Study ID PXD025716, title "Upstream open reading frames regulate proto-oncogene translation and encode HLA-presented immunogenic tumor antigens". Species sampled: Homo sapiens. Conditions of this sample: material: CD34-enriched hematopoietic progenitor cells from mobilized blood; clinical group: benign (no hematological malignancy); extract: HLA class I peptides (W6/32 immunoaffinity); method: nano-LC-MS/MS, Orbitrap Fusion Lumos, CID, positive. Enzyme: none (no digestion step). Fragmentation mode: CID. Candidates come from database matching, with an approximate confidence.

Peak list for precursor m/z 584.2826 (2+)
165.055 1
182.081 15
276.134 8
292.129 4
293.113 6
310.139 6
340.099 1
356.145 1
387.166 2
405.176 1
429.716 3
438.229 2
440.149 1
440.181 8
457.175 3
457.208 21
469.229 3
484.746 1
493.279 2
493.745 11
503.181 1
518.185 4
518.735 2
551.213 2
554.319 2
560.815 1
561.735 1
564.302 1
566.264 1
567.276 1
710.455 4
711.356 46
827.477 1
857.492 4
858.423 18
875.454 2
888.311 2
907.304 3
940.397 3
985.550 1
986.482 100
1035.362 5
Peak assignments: y(1) at 182.081 | internal FQ at 276.134 | y(2)-H2O at 292.129 | y(2)-NH3 at 293.113 | y(2) at 310.139 | internal PEE at 356.145 | internal EFQ-H2O at 387.166 | internal EFQ at 405.176 | y(3)-NH3 at 440.181 | y(3) at 457.208 | b(4) at 469.229 | b(5)-H2O at 564.302 | b(6) at 711.356 | b(7) at 858.423 | y(7)-NH3 at 940.397 | b(8) at 986.482
Assignment: IPEELEFQY 99%
Modifications: none
Formula: C55H78N10O18
Theoretical neutral mass: 1166.5496 Da
Precursor error: +0.9 ppm
Bonds covered: 4 of 8
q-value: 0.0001
Protein match: Protein zer-1 homolog (ZER1, Q7Z7L7)
Taxon: Homo sapiens
Order not fixed by the main ion series: I1-E4, L5-E6
Probable co-eluting peptide: DVIRLIM[Oxidation]QY, charge 2, m/z 583.82; its peaks: y(3) at 457.175 | b(6) at 710.455 | b(7) at 857.492 | b(8) at 985.550